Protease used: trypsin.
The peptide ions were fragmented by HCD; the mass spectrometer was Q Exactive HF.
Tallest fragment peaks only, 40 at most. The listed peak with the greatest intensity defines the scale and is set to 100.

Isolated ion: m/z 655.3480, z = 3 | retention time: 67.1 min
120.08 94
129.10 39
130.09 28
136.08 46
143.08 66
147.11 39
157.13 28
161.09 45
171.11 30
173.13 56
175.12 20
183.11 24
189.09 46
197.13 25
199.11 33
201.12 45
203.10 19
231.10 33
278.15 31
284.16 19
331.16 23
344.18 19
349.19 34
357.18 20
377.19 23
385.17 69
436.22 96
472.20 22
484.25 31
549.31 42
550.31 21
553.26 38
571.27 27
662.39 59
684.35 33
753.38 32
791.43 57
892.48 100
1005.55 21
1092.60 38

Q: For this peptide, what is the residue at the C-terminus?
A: The residue is lysine (K).

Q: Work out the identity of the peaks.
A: 129.10 [y(1)-H2O]; 130.09 [y(1)-NH3]; 147.11 [y(1)]; 161.09 [a(2)]; 171.11 [internal TP-CO]; 173.13 [internal IS-CO]; 183.11 [internal IS-H2O]; 189.09 [b(2)]; 199.11 [internal TP]; 201.12 [internal IS]; 203.10 [internal TE-CO]; 231.10 [internal TE]; 278.15 [y(2)]; 344.18 [internal ITE]; 349.19 [y(3)]; 357.18 [internal TPTG]; 385.17 [internal PTGE]; 436.22 [y(4)]; 472.20 [internal PTGES]; 549.31 [y(5)]; 571.27 [internal PTGESV]; 662.39 [y(6)]; 791.43 [y(7)]; 892.48 [y(8)]; 1092.60 [y(10)]

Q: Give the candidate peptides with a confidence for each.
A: STPTGESVISITELISAMK
Confidence in the match: confident, 99%
Runners-up: none close